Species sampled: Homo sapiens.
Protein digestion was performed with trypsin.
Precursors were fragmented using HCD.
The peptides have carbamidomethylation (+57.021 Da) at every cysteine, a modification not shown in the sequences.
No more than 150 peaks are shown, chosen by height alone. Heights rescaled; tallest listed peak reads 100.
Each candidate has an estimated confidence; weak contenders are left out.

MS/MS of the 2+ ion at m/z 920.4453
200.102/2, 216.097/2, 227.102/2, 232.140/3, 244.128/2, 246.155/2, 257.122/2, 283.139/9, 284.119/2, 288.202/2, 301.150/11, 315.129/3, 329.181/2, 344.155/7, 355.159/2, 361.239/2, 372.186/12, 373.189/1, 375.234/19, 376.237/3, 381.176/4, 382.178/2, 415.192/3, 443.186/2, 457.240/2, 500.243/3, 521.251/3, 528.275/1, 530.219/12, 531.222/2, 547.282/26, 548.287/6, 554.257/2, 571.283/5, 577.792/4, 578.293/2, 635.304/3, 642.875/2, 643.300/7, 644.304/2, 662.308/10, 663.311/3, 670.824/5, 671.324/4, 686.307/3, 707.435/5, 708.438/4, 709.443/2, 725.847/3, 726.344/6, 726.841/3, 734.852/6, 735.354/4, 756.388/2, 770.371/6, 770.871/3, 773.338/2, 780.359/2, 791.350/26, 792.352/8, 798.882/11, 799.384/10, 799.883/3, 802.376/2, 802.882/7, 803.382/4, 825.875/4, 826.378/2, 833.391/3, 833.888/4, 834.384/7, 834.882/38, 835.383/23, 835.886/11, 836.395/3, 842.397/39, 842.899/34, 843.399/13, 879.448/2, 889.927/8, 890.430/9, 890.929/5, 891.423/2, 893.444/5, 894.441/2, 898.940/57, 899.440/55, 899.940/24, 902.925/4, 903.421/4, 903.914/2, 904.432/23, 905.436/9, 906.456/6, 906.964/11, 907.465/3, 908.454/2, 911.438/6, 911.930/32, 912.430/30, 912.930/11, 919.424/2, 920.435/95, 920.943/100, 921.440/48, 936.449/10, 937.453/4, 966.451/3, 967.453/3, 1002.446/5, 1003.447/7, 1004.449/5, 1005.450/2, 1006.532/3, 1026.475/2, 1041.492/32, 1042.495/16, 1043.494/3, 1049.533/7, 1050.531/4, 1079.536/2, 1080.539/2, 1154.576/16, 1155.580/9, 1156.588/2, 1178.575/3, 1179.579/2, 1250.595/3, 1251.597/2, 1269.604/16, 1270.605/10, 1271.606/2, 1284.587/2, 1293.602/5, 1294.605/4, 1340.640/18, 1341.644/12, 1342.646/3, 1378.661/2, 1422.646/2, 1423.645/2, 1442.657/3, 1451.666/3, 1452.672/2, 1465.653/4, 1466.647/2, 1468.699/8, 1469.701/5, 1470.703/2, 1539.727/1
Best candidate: [Carbamyl]-LSGAQADLHIEDGDSIR, confident
PTMs: carbamylation on the N-terminus
Mass error: +0.1 ppm
Protein: Persulfide dioxygenase ETHE1, mitochondrial (ETHE1, O95571)
Position in protein: 105-121
Peak labels: 200.102 -> int AQ, 216.097 -> int SGA, 244.128 -> b2, 257.122 -> int GAQ, 283.139 -> b3-H2O, 288.202 -> y2, 301.150 -> b3, 315.129 -> int QAD, 344.155 -> int SGAQ, 372.186 -> b4, 373.189 -> b4 iso1, 375.234 -> y3, 376.237 -> y3 iso1, 500.243 -> b5, 521.251 -> y9^2, 547.282 -> y5, 548.287 -> y5 iso1, 554.257 -> b6-NH3, 571.283 -> b6, 577.792 -> y10^2, 578.293 -> y10^2 iso1, 635.304 -> y11^2, 662.308 -> y6, 663.311 -> y6 iso1, 670.824 -> y12^2, 671.324 -> y12^2 iso1, 686.307 -> b7, 725.847 -> y13-H2O^2, 726.344 -> y13-NH3^2, 726.841 -> y13-NH3^2 iso1, 734.852 -> y13^2, 735.354 -> y13^2 iso1, 770.371 -> y14^2, 770.871 -> y14^2 iso1, 773.338 -> y7-H2O, 791.350 -> y7, 792.352 -> y7 iso1, 798.882 -> y15^2, 799.384 -> y15^2 iso1, 799.883 -> y15^2 iso2, 833.391 -> b16^2, 833.888 -> y16-NH3^2, 834.384 -> y16-NH3^2 iso1, 842.397 -> y16^2, 842.899 -> y16^2 iso1, 843.399 -> y16^2 iso2, 904.432 -> y8, 905.436 -> y8 iso1, 908.454 -> a9, 911.438 -> precursor-H2O^2, 911.930 -> precursor-NH3^2, 912.430 -> precursor-NH3^2 iso1, 912.930 -> precursor-NH3^2 iso2, 936.449 -> b9, 937.453 -> b9 iso1, 1041.492 -> y9, 1042.495 -> y9 iso1, 1043.494 -> y9 iso2, 1049.533 -> b10, 1050.531 -> b10 iso1, 1154.576 -> y10, 1155.580 -> y10 iso1, 1156.588 -> y10 iso2, 1178.575 -> b11, 1179.579 -> b11 iso1, 1269.604 -> y11, 1270.605 -> y11 iso1, 1271.606 -> y11 iso2, 1293.602 -> b12, 1294.605 -> b12 iso1, 1340.640 -> y12, 1341.644 -> y12 iso1, 1342.646 -> y12 iso2, 1451.666 -> y13-NH3, 1452.672 -> y13-NH3 iso1, 1465.653 -> b14, 1466.647 -> b14 iso1, 1468.699 -> y13, 1469.701 -> y13 iso1, 1470.703 -> y13 iso2, 1539.727 -> y14